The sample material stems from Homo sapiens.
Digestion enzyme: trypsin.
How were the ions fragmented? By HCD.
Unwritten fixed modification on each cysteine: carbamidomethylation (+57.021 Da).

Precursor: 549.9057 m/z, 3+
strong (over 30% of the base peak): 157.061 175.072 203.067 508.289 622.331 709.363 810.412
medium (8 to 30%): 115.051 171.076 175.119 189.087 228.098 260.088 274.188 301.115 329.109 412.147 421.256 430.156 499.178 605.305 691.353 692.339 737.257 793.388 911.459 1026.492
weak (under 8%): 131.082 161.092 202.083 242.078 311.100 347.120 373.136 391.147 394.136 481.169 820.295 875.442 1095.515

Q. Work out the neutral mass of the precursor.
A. The neutral mass is 1646.695 Da, from (m/z − 1.00728) × 3.

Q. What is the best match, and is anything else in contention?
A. SDGSTSSDTTSNSFVR
Probability: 0.90

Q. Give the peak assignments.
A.
709.363	y6
622.331	y5
203.067	b2
810.412	y7
508.289	y4
175.072	a2
421.256	y3
175.119	y1
692.339	y6-NH3
274.188	y2
260.088	b3
911.459	y8
605.305	y5-NH3
189.087	internal ST
171.076	internal ST-H2O
793.388	y7-NH3
329.109	b4-H2O
430.156	b5-H2O
737.257	b8
691.353	y6-H2O
1026.492	y9
202.083	internal SN
161.092	internal ST-CO
242.078	b3-H2O
391.147	internal TSSD
1095.515	y10-H2O
347.120	b4
820.295	b9-H2O

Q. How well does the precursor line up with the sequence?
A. Calc. m/z 549.9079, error -4.1 ppm.

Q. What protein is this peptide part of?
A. Voltage-dependent L-type calcium channel subunit beta-1 (CACNB1, Q02641), residues 41 to 56; the same sequence is also encoded elsewhere (other genes: 1).

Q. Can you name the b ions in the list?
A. b2, b3, b4 and b8.

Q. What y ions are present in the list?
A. y1, y2, y3, y4, y5, y6, y7, y8 and y9.